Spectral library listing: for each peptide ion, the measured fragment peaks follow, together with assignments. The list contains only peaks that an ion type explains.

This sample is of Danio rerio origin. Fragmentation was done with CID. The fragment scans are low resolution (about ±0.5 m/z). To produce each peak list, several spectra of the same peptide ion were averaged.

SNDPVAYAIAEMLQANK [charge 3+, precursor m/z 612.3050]
606.60; 100 parent-H2O+++
688.40; 61 b13++
747.40; 39 b7
818.40; 25 b8
845.00; 23 b16++
460.40; 23 y4
573.40; 23 y5
752.40; 20 b14++
631.80; 18 b12++
817.60; 18 y15++
584.40; 16 b6
466.20; 15 b9++
501.80; 15 b10++
315.20; 14 y3-NH3
513.40; 14 b5
1131.60; 14 b11
556.40; 14 y5-NH3 or a6
931.60; 12 b9
317.20; 12 b3
687.40; 12 y6-NH3
1262.60; 11 b12
904.60; 11 y8
Probability correct: 99%

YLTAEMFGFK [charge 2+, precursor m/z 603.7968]
594.80; 100 parent-H2O++
930.60; 46 y8
931.40; 26 y8 isotope
456.80; 18 y8-H2O++
249.00; 17 a2
829.40; 11 y7
277.00; 10 b2
758.40; 7 y6
830.40; 6 y7 isotope
629.40; 6 y5
378.20; 4 b3
912.60; 3 y8-H2O
498.40; 3 y4
431.40; 3 b4-H2O
1060.60; 3 b9
630.40; 2 y5 isotope
351.20; 2 y3
709.40; 2 b6
578.40; 2 b5
1061.60; 2 b9 isotope
Probability correct: 99%

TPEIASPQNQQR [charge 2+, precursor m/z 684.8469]
770.40; 100 y6
857.40; 89 y7
928.40; 64 y8
676.80; 50 parent-NH3++
771.40; 41 y6 isotope
858.40; 41 y7 isotope
675.80; 39 parent-H2O++
929.40; 33 y8 isotope
494.40; 22 b5-H2O
441.40; 15 b4
581.40; 14 b6-H2O
512.40; 13 b5
1041.60; 11 y9
385.80; 11 y6++
328.00; 11 b3
599.40; 9 b6
423.20; 9 b4-H2O
656.40; 9 y5-NH3
545.20; 8 y4
495.40; 7 b5-H2O isotope
634.40; 7 y11++
1042.60; 7 y9 isotope
Probability correct: 99%